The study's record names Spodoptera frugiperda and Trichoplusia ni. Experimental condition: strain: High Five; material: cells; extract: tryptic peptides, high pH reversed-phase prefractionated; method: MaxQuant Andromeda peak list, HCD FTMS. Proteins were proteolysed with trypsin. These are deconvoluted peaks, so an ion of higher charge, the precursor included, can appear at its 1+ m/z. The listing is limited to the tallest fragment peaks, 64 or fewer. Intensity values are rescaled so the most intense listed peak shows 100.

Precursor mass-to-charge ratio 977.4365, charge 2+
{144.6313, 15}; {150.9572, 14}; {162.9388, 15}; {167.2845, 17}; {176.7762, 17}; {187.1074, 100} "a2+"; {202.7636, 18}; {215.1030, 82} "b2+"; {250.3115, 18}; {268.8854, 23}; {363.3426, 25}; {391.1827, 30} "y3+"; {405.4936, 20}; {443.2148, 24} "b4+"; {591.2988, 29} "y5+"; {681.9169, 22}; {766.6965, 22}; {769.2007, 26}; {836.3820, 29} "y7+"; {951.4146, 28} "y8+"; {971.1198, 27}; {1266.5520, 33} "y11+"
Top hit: DVLDASSDSIDNMSIDEK - good
PTMs: none; Formula: C78H128N20O36S; Monoisotopic mass: 1952.8521 Da; Observed mass: 1952.858 Da; Residues the ladder does not order: D1-V2, L3-D4, A5-S7, D8-I10, N12-M13, S14-I15, D16-K18